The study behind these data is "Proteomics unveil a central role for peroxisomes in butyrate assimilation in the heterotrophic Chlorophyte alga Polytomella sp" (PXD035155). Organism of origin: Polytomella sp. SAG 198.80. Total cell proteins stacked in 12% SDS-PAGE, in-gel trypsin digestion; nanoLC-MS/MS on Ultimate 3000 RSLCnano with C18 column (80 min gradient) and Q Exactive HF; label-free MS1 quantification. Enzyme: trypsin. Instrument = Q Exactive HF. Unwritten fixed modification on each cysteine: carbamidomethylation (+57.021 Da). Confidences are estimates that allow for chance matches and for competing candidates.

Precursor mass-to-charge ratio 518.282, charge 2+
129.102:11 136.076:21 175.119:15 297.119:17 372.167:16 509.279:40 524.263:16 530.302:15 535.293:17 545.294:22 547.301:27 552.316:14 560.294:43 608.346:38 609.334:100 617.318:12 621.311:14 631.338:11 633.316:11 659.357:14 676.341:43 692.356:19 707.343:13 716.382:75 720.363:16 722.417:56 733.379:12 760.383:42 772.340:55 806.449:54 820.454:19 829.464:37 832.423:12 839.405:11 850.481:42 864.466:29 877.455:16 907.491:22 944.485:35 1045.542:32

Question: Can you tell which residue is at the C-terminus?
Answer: R, that is, arginine.

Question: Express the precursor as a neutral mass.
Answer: With 1.00728 as the proton mass, (m/z − 1.00728) × 2 = 1034.549 Da.

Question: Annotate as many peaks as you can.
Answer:
* 175.119 = y1+
* 552.316 = y4+
* 609.334 = y5+
* 722.417 = y6+
* 850.481 = y7+
* 907.491 = y8+
* 535.293 = y4-NH3+
* 297.119 = b3-NH3+
* 509.279 = p-H2O++
* 136.076 = imm Y

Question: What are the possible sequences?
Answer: QGQLGYTLR, 0.99

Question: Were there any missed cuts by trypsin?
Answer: None were missed.

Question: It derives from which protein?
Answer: Uncharacterized protein (PPAR00522_LOCUS19898, A0A7S0YQZ0, Polytomella parva), residues 307 to 315.

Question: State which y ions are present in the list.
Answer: y1, y4, y5, y6, y7 and y8.

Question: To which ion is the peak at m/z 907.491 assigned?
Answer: The ion y8+ gives the peak at m/z 907.491; it corresponds to the last 8 residues (GQLGYTLR), charge 1+.